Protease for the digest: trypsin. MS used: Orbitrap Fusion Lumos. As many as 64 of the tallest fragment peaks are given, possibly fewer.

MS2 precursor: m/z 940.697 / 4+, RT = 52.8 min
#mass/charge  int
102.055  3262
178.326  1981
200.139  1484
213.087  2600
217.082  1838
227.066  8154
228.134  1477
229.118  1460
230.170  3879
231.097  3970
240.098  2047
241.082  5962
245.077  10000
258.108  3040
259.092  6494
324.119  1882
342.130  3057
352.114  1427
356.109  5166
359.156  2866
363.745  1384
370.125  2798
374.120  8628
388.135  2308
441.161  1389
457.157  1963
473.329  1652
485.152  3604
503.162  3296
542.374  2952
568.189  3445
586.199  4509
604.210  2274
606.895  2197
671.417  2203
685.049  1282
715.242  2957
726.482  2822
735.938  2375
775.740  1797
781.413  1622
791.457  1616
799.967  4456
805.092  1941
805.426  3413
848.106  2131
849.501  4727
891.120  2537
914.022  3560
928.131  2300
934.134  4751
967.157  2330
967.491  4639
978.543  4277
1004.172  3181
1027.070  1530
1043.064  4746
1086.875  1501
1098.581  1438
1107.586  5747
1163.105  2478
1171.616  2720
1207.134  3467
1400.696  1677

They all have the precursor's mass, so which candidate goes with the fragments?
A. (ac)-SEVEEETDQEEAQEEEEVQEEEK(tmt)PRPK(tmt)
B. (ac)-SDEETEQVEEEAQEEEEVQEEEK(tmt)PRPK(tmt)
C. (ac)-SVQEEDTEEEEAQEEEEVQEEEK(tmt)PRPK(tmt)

(B)

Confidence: confident
Annotation:
102.055,a1
200.139,int QV-CO
213.087,int ET-H2O
217.082,a2
227.066,b2-H2O
228.134,int QV
229.118,int VE
230.170,intact tag
231.097,int ET
240.098,int EQ-H2O
241.082,int EE-H2O
245.077,b2
258.108,int EQ
259.092,int EE
356.109,b3-H2O
359.156,int TEQ
363.745,y4++
370.125,int EEE-H2O
374.120,b3
388.135,int EEE
473.329,y2
485.152,b4-H2O
503.162,b4
542.374,y5++
586.199,b5-H2O
604.210,b5
606.895,y6++
671.417,y7++
715.242,b6-H2O
726.482,y4
735.938,y8++
781.413,y15+++
791.457,y9-NH3++
799.967,y9++
805.092,y16+++
805.426,y16+++ isotope
848.106,y17+++
849.501,y10++
891.120,y18+++
914.022,y11++
934.134,y19+++
967.157,y20+++
967.491,y20+++ isotope
978.543,y12++
1043.064,y13++
1098.581,y14-H2O++
1107.586,y14++
1163.105,y15-NH3++
1171.616,y15++
1207.134,y16++
1400.696,y19++